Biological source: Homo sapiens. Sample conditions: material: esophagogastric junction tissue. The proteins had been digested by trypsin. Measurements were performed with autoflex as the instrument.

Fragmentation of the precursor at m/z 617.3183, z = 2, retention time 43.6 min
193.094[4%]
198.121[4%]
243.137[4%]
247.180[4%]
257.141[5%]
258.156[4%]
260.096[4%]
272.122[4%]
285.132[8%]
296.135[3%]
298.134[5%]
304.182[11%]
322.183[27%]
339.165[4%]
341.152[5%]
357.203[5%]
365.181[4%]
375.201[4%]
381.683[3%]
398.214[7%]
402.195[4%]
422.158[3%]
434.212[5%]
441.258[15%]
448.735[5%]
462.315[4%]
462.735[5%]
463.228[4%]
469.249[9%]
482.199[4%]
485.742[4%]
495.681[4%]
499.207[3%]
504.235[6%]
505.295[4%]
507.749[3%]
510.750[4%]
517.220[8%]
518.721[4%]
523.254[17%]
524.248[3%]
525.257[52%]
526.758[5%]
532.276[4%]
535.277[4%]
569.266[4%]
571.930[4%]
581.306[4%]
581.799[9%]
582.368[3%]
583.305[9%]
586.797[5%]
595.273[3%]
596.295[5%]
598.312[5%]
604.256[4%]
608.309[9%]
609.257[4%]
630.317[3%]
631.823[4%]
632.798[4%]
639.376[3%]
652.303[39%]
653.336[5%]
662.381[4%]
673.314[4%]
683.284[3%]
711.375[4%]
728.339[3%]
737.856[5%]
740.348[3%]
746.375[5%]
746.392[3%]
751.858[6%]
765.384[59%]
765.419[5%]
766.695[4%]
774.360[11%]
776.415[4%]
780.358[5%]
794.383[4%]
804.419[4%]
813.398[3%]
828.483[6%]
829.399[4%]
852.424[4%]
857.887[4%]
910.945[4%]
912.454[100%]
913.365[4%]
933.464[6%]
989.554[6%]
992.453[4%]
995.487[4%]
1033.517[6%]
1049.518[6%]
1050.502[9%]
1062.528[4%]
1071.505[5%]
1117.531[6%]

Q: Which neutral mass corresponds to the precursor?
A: With 1.00728 as the proton mass, (m/z − 1.00728) × 2 = 1232.622 Da.

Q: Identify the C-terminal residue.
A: Arginine [R].

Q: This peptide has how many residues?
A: The peptide is 11 residues long.

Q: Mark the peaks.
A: 523.25 y5, 652.30 y6 +E, 765.38 y7 +L, 1049.52 y9 +HF, 525.26 y9++, 581.80 y10++ +L, 322.18 b3 +ALH, 469.25 b4 +F, 711.38 b6 +LE, 912.45 b9 +SGG, 304.18 b3-H2O, 441.26 a4, 608.31 p-H2O++, 285.13 int HF, 398.21 int LHF

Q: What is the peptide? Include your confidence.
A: ALHFLESGGFR [99%]

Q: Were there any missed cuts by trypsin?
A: It has none.

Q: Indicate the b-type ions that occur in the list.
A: b3, b4, b6 and b9.